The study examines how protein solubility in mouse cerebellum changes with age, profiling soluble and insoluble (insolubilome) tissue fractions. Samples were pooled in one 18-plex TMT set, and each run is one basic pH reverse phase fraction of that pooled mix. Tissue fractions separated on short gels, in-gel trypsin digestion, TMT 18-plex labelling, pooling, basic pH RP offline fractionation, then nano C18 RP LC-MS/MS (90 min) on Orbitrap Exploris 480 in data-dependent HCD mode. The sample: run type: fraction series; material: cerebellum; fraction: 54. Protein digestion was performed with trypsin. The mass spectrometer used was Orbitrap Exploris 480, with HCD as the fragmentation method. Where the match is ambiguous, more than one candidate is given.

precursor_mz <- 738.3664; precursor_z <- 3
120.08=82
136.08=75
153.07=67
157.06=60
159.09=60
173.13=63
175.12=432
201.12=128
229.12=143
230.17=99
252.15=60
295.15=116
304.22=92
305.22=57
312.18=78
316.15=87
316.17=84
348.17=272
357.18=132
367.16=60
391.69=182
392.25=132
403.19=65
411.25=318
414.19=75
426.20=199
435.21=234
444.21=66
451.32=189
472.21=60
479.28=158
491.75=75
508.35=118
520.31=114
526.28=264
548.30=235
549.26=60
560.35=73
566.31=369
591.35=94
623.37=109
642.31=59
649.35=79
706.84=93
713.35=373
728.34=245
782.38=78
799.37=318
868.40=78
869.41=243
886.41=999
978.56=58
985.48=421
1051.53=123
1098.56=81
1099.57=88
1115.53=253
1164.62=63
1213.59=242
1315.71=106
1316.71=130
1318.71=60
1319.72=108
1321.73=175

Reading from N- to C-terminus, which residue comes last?
Arginine, written R.

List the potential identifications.
- [TMTpro]-SSSM[Oxidation]SSIDLVSASDDVHR - very high, 99%

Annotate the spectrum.
y1 (175.12) | y2 (312.18) | y3 (411.25) | y4 (526.28) | y6 (728.34) | y7 (799.37) | y8 (886.41) | y9 (985.48) | y10 (1098.56) | y11 (1213.59) | b1 (392.25) | b2 (479.28) | b3 (566.31) | b4 (713.35) | b8 (1115.53) | y2-NH3 (295.15) | y8-H2O (868.40) | b3-H2O (548.30) | b4-CH4SO (649.35) | b5-H2O (782.38) | b6-H2O (869.41) | b8-CH4SO (1051.53) | b9-CH4SO (1164.62) | internal-SI-CO (173.13) | internal-SI (201.12) | internal-ID (229.12) | internal-SID (316.15) | internal-SSID (403.19) | intact tag (305.22) | y10 iso1 (1099.57)

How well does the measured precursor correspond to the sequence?
The theoretical value, m/z 738.3607, yields a relative error of +7.7 ppm.